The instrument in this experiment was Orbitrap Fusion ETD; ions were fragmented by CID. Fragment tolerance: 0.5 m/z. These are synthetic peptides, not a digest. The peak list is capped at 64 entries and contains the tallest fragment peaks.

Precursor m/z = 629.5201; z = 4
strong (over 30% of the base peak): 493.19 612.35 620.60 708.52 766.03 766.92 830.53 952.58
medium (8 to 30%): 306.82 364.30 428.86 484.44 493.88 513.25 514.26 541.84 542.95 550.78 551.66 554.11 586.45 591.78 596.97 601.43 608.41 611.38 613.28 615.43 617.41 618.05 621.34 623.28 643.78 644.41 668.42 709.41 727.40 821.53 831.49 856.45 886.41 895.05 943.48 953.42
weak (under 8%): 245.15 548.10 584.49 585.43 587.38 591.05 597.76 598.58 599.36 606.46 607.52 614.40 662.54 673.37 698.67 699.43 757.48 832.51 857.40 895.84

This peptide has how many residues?
The peptide is 22 residues long.

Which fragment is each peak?
611.38 y5
542.95 y9^2
586.45 y10^2
643.78 y11^2
708.52 y12^2
766.03 y13^2
830.53 y14^2
554.11 y14^3
895.05 y15^2
952.58 y16^2
668.42 y17^3
513.25 b5
612.35 b6
306.82 b6^2
727.40 b7
364.30 b7^2
856.45 b8
428.86 b8^2
493.19 b9^2
550.78 b10^2
615.43 b11^2
606.46 b11-H2O^2
514.26 b5+i
613.28 b6+i

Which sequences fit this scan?
RPSTAVDEEDEDSPSEC[+57.0215]HTPEK
Estimated probability: 99%

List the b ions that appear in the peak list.
b5, b6, b7, b8, b9, b10 and b11.

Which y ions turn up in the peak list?
y5, y9, y10, y11, y12, y13, y14, y15, y16 and y17.